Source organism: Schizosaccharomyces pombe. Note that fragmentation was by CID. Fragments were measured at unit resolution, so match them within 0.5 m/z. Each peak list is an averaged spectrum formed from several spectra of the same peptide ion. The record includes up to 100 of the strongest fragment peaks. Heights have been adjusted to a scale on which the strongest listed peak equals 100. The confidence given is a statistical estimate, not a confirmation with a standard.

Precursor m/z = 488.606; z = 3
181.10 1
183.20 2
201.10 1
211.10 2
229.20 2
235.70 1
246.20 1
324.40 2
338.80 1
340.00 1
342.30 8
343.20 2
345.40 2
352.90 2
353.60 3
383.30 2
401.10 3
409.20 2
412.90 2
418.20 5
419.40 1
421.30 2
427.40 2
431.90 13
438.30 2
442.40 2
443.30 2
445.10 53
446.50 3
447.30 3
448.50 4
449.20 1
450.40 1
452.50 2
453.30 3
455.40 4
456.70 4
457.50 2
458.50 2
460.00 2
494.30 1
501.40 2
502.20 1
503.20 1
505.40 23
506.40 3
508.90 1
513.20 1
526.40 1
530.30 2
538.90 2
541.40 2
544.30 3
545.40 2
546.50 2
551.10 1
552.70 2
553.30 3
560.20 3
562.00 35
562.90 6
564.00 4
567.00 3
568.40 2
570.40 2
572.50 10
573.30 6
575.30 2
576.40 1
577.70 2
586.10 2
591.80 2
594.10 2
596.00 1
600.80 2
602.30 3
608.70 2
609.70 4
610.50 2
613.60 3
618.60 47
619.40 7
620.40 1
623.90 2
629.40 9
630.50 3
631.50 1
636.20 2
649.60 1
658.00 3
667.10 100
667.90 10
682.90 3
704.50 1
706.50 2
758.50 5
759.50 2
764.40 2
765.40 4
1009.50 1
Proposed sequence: MPLIGGHEGAGVVVK
Confidence: near certain
Modified residues: none
Molecular formula: C65H110N18O18S
Intensity explained: 59%
Bonds covered: 9 of 14
Source protein: Alcohol dehydrogenase (adh1, P00332)
Location: 63-77
Organism: Schizosaccharomyces pombe
Stretches of unproven order: A10-V12, V13-K15
Labelled peaks: 345.40 [y3], 572.50 [y6], 629.40 [y7], 758.50 [y8], 448.50 [y9++], 505.40 [y11++], 562.00 [y12++], 618.60 [y13++], 667.10 [y14++], 445.10 [y14+++], 342.30 [b3], 455.40 [b4], 706.50 [b7], 630.50 [y7 isotope], 759.50 [y8 isotope]